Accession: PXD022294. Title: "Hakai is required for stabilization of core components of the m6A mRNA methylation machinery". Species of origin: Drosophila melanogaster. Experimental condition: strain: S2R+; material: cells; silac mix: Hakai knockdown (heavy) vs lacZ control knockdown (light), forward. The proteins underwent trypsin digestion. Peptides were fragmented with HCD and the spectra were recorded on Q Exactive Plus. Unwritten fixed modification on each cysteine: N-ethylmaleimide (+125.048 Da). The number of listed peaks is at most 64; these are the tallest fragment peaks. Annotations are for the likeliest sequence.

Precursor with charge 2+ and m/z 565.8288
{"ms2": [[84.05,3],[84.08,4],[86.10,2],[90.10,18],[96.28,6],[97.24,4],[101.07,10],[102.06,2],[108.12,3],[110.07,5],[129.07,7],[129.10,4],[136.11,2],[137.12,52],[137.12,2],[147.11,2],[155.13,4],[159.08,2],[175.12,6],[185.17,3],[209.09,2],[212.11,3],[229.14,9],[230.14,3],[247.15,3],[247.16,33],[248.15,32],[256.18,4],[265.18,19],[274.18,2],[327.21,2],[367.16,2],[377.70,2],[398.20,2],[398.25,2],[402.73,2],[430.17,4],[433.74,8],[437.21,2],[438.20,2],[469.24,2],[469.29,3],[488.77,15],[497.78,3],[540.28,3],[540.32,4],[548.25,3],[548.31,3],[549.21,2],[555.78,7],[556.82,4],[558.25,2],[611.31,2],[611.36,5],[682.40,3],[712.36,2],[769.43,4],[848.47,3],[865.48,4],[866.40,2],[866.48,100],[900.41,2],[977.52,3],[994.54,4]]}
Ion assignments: 866.48 (y10); 137.12 (y1-H2O); 247.16 (b2-H2O); 248.15 (b2-NH3); 265.18 (b2); 488.77 (b11 2+); 101.07 (Imm-Q); 433.74 (y10 2+); 611.36 (y7); 256.18 (y2); 769.43 (y9); 155.13 (y1); 994.54 (y11); 556.82 (prec-H2O 2+); 540.32 (y6); 84.05 (Imm-Q-NH3); 469.29 (y5); 977.52 (y11-NH3); 848.47 (y10-H2O); 682.40 (y8); 497.78 (y11 2+); 159.08 (internal SA); 398.25 (y4); 398.20 (internal PSAAA); 469.24 (internal PSAAAA); 327.21 (y3); 402.73 (b9 2+)
Assignment: K(+8)QPSAAAAAATK(+8) (confidence 99%)
Calculated mass: 1129.6426 Da
Mass error: +0.4 ppm
Explained intensity: 71%
Bonds covered: 11 of 11
Species: Drosophila melanogaster
Order not fixed by the main ion series: none